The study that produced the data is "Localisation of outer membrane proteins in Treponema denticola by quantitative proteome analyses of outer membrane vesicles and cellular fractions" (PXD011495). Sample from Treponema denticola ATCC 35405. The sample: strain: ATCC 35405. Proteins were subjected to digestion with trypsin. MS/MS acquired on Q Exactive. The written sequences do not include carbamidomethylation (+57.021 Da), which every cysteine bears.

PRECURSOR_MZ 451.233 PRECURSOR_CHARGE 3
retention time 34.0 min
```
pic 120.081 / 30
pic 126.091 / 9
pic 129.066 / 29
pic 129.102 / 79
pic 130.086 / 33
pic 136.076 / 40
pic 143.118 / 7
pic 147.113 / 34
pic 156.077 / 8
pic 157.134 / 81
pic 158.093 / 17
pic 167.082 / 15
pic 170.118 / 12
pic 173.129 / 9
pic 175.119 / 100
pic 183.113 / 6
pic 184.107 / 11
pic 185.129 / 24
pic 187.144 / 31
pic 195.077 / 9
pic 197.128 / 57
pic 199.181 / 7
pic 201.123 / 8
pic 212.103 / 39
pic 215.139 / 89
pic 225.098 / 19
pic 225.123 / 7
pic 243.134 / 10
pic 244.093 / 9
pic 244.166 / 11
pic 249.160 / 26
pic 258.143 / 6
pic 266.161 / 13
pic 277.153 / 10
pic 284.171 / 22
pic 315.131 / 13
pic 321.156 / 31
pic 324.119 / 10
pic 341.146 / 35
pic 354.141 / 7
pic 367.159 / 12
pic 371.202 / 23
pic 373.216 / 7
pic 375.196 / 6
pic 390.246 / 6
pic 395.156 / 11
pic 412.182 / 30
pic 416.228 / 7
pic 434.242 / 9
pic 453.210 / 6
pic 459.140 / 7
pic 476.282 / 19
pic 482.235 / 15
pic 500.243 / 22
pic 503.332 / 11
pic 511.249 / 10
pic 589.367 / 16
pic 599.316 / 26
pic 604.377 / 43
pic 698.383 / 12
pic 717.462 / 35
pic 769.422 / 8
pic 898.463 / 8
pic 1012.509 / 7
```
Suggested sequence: EIPNEAVVESHK 99%
Molecular formula: C58H94N16O21
Matched intensity: 37%
Cleavages seen: 10 of 11
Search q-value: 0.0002
Protein's organism: Treponema denticola
Residues the ladder does not order: E1-I2
What each peak is:
  129.102 y1-H2O
  130.086 y1-NH3
  147.113 y1
  215.139 a2
  225.123 b2-H2O
  243.134 b2
  266.161 y2-H2O
  284.171 y2
  315.131 int NEA
  341.146 int PNE
  354.141 int ESH
  371.202 y3
  412.182 int PNEA
  453.210 int VESH
  482.235 y4-H2O
  500.243 y4
  511.249 int PNEAV
  599.316 y5
  698.383 y6
  769.422 y7
  898.463 y8
  1012.509 y9